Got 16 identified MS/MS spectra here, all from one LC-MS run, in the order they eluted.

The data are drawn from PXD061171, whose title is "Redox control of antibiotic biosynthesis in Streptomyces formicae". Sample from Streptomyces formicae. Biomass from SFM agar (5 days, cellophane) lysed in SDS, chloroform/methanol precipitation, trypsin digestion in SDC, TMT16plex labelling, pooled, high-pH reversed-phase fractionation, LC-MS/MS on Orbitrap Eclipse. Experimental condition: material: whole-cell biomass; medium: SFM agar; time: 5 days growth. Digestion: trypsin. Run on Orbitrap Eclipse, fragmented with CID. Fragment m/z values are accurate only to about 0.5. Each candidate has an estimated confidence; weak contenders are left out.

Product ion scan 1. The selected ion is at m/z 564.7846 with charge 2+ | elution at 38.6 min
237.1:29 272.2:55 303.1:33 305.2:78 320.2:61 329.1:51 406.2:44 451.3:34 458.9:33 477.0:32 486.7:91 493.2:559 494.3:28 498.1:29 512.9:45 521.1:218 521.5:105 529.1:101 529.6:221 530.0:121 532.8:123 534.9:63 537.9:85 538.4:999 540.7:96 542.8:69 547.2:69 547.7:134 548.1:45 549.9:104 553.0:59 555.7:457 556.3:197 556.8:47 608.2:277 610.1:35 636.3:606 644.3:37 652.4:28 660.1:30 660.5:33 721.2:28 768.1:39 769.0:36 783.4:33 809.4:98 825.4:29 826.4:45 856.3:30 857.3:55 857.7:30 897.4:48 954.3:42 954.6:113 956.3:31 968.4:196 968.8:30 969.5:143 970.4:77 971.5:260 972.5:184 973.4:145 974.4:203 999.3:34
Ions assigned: 329.1: y(3)-NH3; 406.2: b(1); 493.2: y(4); 494.3: y(4) isotope; 521.1: b(2); 555.7: parent-H2O²⁺; 608.2: y(5); 636.3: b(3); 783.4: b(4); 897.4: b(5); 954.6: b(6)
Ranking: {"[TMTpro]-TDDFNGR": "confident"}
Formula: C41[13C]7H74N12[15N]2O17 | Calculated monoisotopic mass: 1127.5532 Da | Explained intensity: 33% | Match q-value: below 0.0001 | Protein match: Choline dehydrogenase (KY5_7983c, A0A291QMQ5) | Order not fixed by the main ion series: none

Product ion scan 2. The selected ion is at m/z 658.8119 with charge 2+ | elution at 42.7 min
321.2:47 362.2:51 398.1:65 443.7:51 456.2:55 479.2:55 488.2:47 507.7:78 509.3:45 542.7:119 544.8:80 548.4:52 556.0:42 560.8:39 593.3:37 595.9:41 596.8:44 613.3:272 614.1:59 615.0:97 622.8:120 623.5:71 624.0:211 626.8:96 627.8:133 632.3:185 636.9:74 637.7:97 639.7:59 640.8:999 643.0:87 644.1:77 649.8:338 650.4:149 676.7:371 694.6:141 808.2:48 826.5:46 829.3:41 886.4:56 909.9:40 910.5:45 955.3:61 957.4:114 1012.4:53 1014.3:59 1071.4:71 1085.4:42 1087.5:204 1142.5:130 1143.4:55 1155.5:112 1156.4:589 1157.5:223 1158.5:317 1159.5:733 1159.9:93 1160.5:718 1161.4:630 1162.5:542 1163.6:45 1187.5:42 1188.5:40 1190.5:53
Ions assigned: 362.2: b(1); 488.2: y(6); 509.3: b(2); 649.8: parent-H2O²⁺; 808.2: y(8); 829.3: b(4); 886.4: b(5); 955.3: y(9); 957.4: b(6); 1014.3: b(7); 1071.4: b(8); 1142.5: b(9); 1143.4: b(9) isotope
Ranking: {"[TMTpro]-GFC[Carbamidomethyl]C[Carbamidomethyl]GAGGAR": "probable"}
Formula: C47[13C]7H86N16[15N]2O16S2 | Calculated monoisotopic mass: 1315.6086 Da | Explained intensity: 11% | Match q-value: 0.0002 | Order not fixed by the main ion series: none

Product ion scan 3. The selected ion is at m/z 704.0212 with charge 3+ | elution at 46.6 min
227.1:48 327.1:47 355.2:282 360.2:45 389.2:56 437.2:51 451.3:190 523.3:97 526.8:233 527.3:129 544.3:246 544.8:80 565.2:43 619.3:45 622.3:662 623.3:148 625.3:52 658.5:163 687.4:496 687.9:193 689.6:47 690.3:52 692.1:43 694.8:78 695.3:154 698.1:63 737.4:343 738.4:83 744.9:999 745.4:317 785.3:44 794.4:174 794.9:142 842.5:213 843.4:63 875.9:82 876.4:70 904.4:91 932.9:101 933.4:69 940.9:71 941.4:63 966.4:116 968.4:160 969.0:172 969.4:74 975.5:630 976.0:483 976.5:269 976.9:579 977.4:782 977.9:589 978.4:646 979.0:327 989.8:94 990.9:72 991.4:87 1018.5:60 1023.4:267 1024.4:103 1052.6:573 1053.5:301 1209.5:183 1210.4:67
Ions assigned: 360.2: y(4); 451.3: b(5)²⁺; 523.3: y(5); 544.3: b(7)²⁺ or b(2)-H2O; 622.3: y(6); 623.3: y(6) isotope; 658.5: b(3)-NH3; 687.4: b(11)²⁺; 698.1: parent-H2O³⁺; 737.4: y(7); 738.4: y(7) isotope; 744.9: b(12)²⁺; 794.4: b(13)²⁺; 875.9: b(14)²⁺; 904.4: b(15)²⁺; 932.9: b(16)²⁺; 966.4: y(10); 969.0: b(17)²⁺; 1023.4: y(11); 1024.4: y(11) isotope; 1209.5: y(13); 1210.4: y(13) isotope
Ranking: {"[TMTpro]-TRLPEGEGGGDDVYGGAR": "confident"}
Formula: C82[13C]7H141N25[15N]2O32 | Calculated monoisotopic mass: 2109.0411 Da | Explained intensity: 37% | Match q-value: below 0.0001 | Protein match: Membrane protein (KY5_3837, A0A291QBM4) | Order not fixed by the main ion series: T1-E5, G6-E7, G9-D11

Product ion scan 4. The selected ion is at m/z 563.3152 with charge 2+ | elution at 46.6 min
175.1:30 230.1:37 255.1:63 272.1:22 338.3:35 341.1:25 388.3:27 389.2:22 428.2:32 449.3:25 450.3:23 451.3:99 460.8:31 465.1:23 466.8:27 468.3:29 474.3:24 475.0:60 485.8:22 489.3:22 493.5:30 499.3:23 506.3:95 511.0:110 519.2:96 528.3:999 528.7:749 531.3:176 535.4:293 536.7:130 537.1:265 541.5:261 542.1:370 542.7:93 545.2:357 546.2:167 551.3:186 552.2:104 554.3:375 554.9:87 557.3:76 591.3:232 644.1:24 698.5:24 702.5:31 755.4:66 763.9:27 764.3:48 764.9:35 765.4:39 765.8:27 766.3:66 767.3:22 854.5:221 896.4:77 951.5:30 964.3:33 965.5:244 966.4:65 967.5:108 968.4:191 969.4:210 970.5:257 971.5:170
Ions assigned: 175.1: y(1); 255.1: y(2)-NH3; 272.1: y(2); 428.2: y(4); 535.4: b(2); 554.3: parent-H2O²⁺; 591.3: y(5); 698.5: b(3); 702.5: y(6)-H2O; 755.4: b(4); 854.5: b(5); 951.5: b(6)
Ranking: {"[TMTpro]-TEYGVPR": "probable"}
Formula: C44[13C]7H81N11[15N]2O15 | Calculated monoisotopic mass: 1124.6151 Da | Explained intensity: 18% | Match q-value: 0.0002 | Order not fixed by the main ion series: T1-E2

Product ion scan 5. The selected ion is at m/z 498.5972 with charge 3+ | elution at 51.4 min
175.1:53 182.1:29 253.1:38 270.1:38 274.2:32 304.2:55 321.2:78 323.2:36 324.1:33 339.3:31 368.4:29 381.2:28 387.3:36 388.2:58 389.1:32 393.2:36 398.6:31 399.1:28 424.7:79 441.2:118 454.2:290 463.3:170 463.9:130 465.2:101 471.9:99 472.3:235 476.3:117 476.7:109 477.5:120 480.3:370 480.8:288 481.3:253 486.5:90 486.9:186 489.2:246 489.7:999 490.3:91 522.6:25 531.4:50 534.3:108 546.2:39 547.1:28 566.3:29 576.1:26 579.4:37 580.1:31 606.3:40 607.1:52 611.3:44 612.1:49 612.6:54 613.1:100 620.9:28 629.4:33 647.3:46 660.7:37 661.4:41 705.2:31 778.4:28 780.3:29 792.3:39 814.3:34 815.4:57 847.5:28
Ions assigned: 175.1: y(1); 304.2: y(2); 471.9: b(7)-H2O²⁺; 480.3: b(7)²⁺; 534.3: y(4); 647.3: y(5); 661.4: b(4); 847.5: b(6)
Ranking: {"[TMTpro]-AVADGELTEER": "probable"}
Formula: C56[13C]7H105N15[15N]2O24 | Calculated monoisotopic mass: 1492.7694 Da | Explained intensity: 13% | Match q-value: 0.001 | Protein match: beta-N-acetylhexosaminidase (KY5_2901, A0A291Q883) | Order not fixed by the main ion series: A1-D4, G5-E6, T8-E9

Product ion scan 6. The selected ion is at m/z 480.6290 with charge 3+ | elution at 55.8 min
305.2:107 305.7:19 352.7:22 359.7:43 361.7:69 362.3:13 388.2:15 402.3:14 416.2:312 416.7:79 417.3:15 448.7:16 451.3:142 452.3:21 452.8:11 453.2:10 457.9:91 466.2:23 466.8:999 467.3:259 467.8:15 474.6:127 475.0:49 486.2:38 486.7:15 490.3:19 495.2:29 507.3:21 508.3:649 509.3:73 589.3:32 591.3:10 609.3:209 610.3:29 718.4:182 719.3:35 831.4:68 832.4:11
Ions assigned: 305.2: y(3)²⁺; 352.7: y(4)-H2O²⁺; 359.7: b(5)²⁺; 361.7: y(4)²⁺; 416.2: b(6)²⁺; 451.3: y(1); 452.3: y(1) isotope; 457.9: b(7)-H2O²⁺; 466.8: b(7)²⁺; 474.6: parent-H2O³⁺; 486.2: b(8)-H2O²⁺; 508.3: y(2); 509.3: y(2) isotope; 589.3: b(4); 609.3: y(3); 610.3: y(3) isotope; 718.4: b(5); 719.3: b(5) isotope; 831.4: b(6); 832.4: b(6) isotope
Ranking: {"[TMTpro]-AGGVEITGK[TMTpro]": "confident"}
Formula: C51[13C]14H112N12[15N]4O19 | Calculated monoisotopic mass: 1438.8641 Da | Explained intensity: 84% | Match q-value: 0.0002 | Protein match: Ig-like domain repeat protein (KY5_5117, A0A291QFC0) | Order not fixed by the main ion series: A1-V4

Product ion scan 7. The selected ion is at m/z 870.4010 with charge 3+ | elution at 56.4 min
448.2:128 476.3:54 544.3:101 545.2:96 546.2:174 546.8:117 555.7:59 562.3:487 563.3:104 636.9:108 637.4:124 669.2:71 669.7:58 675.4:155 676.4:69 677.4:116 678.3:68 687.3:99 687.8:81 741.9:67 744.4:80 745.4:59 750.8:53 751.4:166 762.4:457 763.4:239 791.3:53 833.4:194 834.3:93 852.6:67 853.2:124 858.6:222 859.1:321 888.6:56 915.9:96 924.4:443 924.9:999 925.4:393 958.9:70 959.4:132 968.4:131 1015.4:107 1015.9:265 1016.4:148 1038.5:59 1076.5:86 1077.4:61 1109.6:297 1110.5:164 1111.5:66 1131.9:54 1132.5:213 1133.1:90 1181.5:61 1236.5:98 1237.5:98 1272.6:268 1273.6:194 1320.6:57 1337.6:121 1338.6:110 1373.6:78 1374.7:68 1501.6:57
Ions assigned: 448.2: y(4); 476.3: b(6)²⁺; 544.3: y(5)-H2O; 562.3: y(5); 563.3: y(5) isotope; 636.9: b(9)²⁺; 669.2: y(12)²⁺; 675.4: y(6); 676.4: y(6) isotope; 677.4: b(4); 687.3: b(10)²⁺; 741.9: y(13)-H2O²⁺; 744.4: y(7)-H2O; 750.8: y(13)²⁺; 762.4: y(7); 763.4: y(7) isotope; 791.3: b(5); 833.4: y(8); 834.3: y(8) isotope; 924.9: b(14)²⁺; 958.9: b(15)-H2O²⁺; 968.4: b(15)²⁺; 1038.5: b(7); 1076.5: y(10); 1077.4: y(10) isotope; 1109.6: b(8); 1110.5: b(8) isotope; 1132.5: b(18)²⁺; 1236.5: y(11); 1272.6: b(9); 1273.6: b(9) isotope; 1320.6: y(12)-NH3; 1337.6: y(12); 1338.6: y(12) isotope; 1373.6: b(10); 1374.7: b(10) isotope
Ranking: {"[TMTpro]-TASLNC[Carbamidomethyl]SAYTC[Carbamidomethyl]DQASLNTDGR": "confident"}
Formula: C98[13C]7H170N30[15N]2O41S2 | Calculated monoisotopic mass: 2608.1818 Da | Explained intensity: 60% | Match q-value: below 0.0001 | Protein match: Uncharacterized protein (KY5_6637c, A0A291QJN8) | Order not fixed by the main ion series: T1-L4, D12-Q13, D19-R21

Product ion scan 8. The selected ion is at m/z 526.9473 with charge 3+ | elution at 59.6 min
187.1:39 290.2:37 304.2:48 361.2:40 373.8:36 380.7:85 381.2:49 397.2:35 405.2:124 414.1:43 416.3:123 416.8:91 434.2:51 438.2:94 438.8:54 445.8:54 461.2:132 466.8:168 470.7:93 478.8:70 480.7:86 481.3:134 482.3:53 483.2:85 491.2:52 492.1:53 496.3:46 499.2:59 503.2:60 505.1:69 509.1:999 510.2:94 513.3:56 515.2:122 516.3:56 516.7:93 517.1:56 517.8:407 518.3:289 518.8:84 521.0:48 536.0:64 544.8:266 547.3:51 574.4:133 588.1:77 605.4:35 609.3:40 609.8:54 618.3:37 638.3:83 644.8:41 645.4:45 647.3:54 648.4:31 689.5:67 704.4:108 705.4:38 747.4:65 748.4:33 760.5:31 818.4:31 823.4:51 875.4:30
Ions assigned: 304.2: y(2); 405.2: y(3); 438.2: b(6)²⁺; 445.8: y(8)²⁺; 461.2: b(2); 466.8: b(7)²⁺; 503.2: y(9)²⁺; 518.3: y(4); 574.4: b(3); 609.3: y(11)²⁺; 638.3: b(10)²⁺; 647.3: y(5); 689.5: b(4); 704.4: y(6); 705.4: y(6) isotope; 875.4: b(6)
Ranking: {"[TMTpro]-GVIDGEGELTER": "confident"}
Formula: C60[13C]7H112N16[15N]2O25 | Calculated monoisotopic mass: 1577.8222 Da | Explained intensity: 26% | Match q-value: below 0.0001 | Protein match: SalK (KY5_7115c, A0A291QKZ4) | Order not fixed by the main ion series: G5-E6, E11-R12

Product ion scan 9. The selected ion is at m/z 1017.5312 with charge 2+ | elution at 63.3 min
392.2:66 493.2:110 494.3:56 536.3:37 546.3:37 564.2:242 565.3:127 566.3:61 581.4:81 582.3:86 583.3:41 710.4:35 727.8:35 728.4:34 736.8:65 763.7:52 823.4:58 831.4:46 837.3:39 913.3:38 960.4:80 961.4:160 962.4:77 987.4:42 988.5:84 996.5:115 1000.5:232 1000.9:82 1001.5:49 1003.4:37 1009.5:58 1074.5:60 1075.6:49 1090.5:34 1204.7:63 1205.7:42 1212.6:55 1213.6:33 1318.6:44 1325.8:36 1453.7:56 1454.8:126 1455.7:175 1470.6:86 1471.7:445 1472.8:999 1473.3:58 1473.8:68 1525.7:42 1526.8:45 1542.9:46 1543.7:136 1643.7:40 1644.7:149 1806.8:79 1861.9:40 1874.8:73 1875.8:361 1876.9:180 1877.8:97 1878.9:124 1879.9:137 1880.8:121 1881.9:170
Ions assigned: 392.2: b(1); 493.2: b(2); 536.3: a(3); 546.3: b(3)-H2O; 564.2: b(3); 581.4: y(5); 710.4: y(6); 823.4: y(7); 831.4: b(6); 960.4: y(8); 1074.5: b(8); 1075.6: b(8) isotope; 1453.7: b(11); 1470.6: y(13)
Ranking: {"[TMTpro]-STAPGLNEHLEAFTSR": "probable"}
Formula: C82[13C]7H141N23[15N]2O29 | Calculated monoisotopic mass: 2033.0503 Da | Explained intensity: 16% | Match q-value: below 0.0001 | Protein match: cAMP-binding proteins-catabolite gene activator and regulatory subunit of cAMP-dependent protein kinase (KY5_0683, A0A291Q1T7) | Order not fixed by the main ion series: P4-L6, N7-E8, A12-R16

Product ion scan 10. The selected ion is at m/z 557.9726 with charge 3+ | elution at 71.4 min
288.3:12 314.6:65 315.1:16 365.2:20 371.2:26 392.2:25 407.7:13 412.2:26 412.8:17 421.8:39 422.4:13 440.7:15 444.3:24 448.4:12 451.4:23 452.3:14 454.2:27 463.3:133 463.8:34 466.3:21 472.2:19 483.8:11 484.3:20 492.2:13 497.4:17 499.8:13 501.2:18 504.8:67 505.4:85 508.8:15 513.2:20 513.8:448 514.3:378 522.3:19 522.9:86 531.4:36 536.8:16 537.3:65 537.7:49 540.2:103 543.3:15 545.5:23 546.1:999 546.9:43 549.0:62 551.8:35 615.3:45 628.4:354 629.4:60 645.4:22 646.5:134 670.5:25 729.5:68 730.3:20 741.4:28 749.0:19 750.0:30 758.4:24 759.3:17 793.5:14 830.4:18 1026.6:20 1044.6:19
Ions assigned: 365.2: y(6)²⁺; 463.3: b(6)-H2O²⁺; 466.3: y(8)²⁺; 513.8: b(7)-H2O²⁺; 522.9: b(7)²⁺; 531.4: y(4); 628.4: y(5); 629.4: y(5) isotope; 670.5: b(3); 729.5: y(6); 730.3: y(6) isotope; 741.4: b(4)
Ranking: {"[TMTpro]-TTYATTTPGWLR": "confident"}
Formula: C70[13C]7H119N17[15N]2O22 | Calculated monoisotopic mass: 1670.8953 Da | Explained intensity: 31% | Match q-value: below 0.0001 | Protein match: Penicillin amidase family protein (KY5_0496c, A0A291Q1Z8) | Order not fixed by the main ion series: T1-Y3, G9-R12

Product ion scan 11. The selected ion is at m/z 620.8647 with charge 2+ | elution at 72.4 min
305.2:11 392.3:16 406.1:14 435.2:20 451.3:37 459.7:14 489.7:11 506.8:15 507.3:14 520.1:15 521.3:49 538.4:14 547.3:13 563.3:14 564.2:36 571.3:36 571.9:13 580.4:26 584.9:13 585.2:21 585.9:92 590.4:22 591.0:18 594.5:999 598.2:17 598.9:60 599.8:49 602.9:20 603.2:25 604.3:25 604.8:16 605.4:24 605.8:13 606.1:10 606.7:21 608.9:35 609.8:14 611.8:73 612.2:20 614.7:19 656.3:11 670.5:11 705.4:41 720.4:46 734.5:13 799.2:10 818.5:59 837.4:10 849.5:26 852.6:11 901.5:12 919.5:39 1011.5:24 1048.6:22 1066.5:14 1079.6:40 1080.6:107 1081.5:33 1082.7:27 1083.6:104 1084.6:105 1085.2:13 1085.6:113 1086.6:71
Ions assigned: 521.3: b(2); 590.4: y(5)-NH3; 705.4: b(4); 720.4: y(6); 818.5: b(5); 849.5: y(7); 919.5: b(6); 1048.6: b(7)-H2O
Ranking: {"[TMTpro]-SELAITFR": "probable"}
Formula: C50[13C]7H94N12[15N]2O16 | Calculated monoisotopic mass: 1239.7148 Da | Explained intensity: 10% | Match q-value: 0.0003 | Protein match: Putative ABC transporter integral membrane protein (KY5_4731, A0A291QDG8) | Order not fixed by the main ion series: L3-A4, F7-R8

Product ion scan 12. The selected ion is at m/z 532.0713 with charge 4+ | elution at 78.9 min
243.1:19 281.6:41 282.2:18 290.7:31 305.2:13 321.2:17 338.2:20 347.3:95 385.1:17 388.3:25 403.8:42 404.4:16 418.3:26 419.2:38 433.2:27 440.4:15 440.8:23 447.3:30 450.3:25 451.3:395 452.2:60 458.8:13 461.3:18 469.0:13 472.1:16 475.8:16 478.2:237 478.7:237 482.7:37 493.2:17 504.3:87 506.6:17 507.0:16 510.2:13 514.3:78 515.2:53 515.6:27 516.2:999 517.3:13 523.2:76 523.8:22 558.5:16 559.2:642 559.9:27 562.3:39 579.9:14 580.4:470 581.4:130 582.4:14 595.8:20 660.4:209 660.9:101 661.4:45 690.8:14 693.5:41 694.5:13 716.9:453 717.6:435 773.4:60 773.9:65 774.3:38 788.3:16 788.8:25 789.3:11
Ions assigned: 347.3: y(3)²⁺; 451.3: y(1); 452.2: y(1) isotope; 478.7: b(10)³⁺; 516.2: b(11)³⁺; 559.2: b(12)³⁺; 562.3: y(2)-H2O; 580.4: y(2); 660.4: b(9)²⁺; 693.5: y(3); 694.5: y(3) isotope; 716.9: b(10)²⁺
Ranking: {"[TMTpro]-RHPDLPGIELLEK[TMTpro]": "confident"}
Formula: C84[13C]14H163N21[15N]4O26 | Calculated monoisotopic mass: 2124.2552 Da | Explained intensity: 62% | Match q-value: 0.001 | Protein match: L-aspartate beta-decarboxylase (KY5_2946, A0A291Q954) | Order not fixed by the main ion series: R1-E9

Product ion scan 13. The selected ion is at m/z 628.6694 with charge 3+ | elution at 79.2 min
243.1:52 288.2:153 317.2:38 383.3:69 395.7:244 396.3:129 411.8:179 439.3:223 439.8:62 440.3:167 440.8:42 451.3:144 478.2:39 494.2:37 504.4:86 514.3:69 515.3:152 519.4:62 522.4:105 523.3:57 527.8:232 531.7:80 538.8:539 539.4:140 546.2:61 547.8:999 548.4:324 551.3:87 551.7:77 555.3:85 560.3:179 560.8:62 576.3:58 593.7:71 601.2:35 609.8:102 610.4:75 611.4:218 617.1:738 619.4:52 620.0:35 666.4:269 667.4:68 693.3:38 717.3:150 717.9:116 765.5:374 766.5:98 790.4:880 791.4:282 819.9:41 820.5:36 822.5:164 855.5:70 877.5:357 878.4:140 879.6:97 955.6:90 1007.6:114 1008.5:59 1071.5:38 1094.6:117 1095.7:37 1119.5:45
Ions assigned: 317.2: y(3); 395.7: y(7)²⁺; 411.8: b(5)²⁺; 439.3: y(8)²⁺; 504.4: b(7)²⁺; 519.4: b(2); 531.7: y(10)²⁺; 538.8: b(8)-H2O²⁺; 546.2: y(5); 547.8: b(8)²⁺; 551.3: y(11)-H2O²⁺; 560.3: y(11)²⁺; 609.8: y(12)²⁺; 666.4: b(3); 667.4: b(3) isotope; 693.3: y(6); 717.9: b(11)-H2O²⁺; 765.5: b(4); 766.5: b(4) isotope; 790.4: y(7); 791.4: y(7) isotope; 819.9: b(13)²⁺; 822.5: b(5); 855.5: b(14)²⁺; 877.5: y(8); 878.4: y(8) isotope; 1007.6: b(7); 1008.5: b(7) isotope; 1094.6: b(8); 1095.7: b(8) isotope; 1119.5: y(11)
Ranking: {"[TMTpro]-TLFVGGQSPFNDAAR": "confident"}
Formula: C78[13C]7H131N21[15N]2O25 | Calculated monoisotopic mass: 1882.9862 Da | Explained intensity: 61% | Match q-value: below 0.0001 | Protein match: Nucleoside ABC transporter, periplasmic nucleoside-binding protein (KY5_1470, A0A291Q4M9) | Order not fixed by the main ion series: T1-L2, G6-Q7, N11-D12

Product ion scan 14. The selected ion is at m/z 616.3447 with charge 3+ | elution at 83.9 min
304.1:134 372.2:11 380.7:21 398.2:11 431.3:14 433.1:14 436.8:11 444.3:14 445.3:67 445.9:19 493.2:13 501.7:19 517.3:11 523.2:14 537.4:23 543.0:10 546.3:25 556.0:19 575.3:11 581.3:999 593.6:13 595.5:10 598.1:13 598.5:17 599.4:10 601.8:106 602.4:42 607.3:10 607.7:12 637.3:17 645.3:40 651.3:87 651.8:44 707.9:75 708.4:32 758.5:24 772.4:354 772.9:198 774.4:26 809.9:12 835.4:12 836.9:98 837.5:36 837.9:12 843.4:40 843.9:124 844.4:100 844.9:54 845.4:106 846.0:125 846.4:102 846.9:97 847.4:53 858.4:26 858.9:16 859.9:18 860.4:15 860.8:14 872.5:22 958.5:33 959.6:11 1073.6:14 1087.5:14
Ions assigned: 304.1: y(2); 380.7: b(4)²⁺; 445.3: b(5)²⁺; 537.4: b(7)²⁺; 546.3: y(4); 601.8: b(8)²⁺; 645.3: y(5); 651.3: b(9)²⁺; 707.9: b(10)²⁺; 772.4: b(11)²⁺; 774.4: y(6); 836.9: b(12)²⁺; 845.4: y(7); 872.5: b(5)-NH3; 958.5: y(8); 959.6: y(8) isotope
Ranking: {"[TMTpro]-RLGEELAEVIEER": "confident"}
Formula: C73[13C]7H136N20[15N]2O27 | Calculated monoisotopic mass: 1846.0121 Da | Explained intensity: 33% | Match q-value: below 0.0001 | Protein match: Transcriptional regulator, TetR family (KY5_0344, A0A291Q195) | Order not fixed by the main ion series: R1-E4

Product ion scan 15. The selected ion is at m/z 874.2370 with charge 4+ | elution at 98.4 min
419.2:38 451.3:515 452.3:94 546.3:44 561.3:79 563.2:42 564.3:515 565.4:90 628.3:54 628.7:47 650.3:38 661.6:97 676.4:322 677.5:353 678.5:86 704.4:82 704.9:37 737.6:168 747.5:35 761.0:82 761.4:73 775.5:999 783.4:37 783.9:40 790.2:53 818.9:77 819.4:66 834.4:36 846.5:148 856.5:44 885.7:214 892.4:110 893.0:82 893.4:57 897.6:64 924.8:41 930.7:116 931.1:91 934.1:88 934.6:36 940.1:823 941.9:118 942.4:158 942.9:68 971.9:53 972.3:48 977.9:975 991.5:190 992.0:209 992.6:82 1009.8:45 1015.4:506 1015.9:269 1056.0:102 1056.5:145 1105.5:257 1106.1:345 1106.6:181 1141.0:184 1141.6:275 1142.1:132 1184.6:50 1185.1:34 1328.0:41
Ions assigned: 451.3: y(1); 452.3: y(1) isotope; 564.3: y(2); 565.4: y(2) isotope; 677.5: y(3); 678.5: y(3) isotope; 783.4: b(9)²⁺; 892.4: b(11)²⁺; 897.6: y(5); 942.4: b(12)²⁺; 992.0: b(13)²⁺; 1056.5: b(14)²⁺; 1106.1: b(15)²⁺; 1141.6: b(16)²⁺; 1184.6: b(17)²⁺
Ranking: {"[TMTpro]-VGLDAEDK[TMTpro]EAFVVEVASNDGYLLK[TMTpro]": "confident"}
Formula: C139[13C]21H256N30[15N]6O49 | Calculated monoisotopic mass: 3492.9174 Da | Explained intensity: 29% | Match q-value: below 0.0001 | Protein match: Methyltransferase, putative (KY5_0156c, A0A291Q106) | Order not fixed by the main ion series: V1-E9, A10-F11, N18-D19, G20-Y21

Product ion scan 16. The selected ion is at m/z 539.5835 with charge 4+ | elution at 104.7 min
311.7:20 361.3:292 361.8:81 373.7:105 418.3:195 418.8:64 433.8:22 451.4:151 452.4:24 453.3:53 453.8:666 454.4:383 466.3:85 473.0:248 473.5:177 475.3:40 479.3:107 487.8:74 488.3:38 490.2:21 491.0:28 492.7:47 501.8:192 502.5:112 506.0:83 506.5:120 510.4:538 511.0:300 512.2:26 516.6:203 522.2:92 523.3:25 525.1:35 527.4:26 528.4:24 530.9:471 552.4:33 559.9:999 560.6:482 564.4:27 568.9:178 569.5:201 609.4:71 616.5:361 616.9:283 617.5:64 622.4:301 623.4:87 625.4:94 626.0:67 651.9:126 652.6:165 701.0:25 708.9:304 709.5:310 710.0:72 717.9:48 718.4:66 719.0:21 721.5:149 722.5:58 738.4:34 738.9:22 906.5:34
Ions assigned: 451.4: y(1); 452.4: y(1) isotope; 475.3: b(2); 510.4: b(7)²⁺; 552.4: y(2); 568.9: y(8)²⁺; 609.4: y(3); 622.4: b(3); 623.4: b(3) isotope; 625.4: y(9)²⁺; 717.9: y(11)²⁺; 721.5: b(4); 722.5: b(4) isotope; 738.4: b(11)²⁺; 906.5: b(6)
Ranking: {"[TMTpro]-VAFVNALPVFIAGTK[TMTpro]": "confident"}
Formula: C91[13C]14H169N19[15N]4O24 | Calculated monoisotopic mass: 2154.3062 Da | Explained intensity: 19% | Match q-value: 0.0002 | Protein match: Inositol-1-phosphate synthase (KY5_4044, A0A291QBR0) | Order not fixed by the main ion series: V1-A2, N5-A6, P8-I11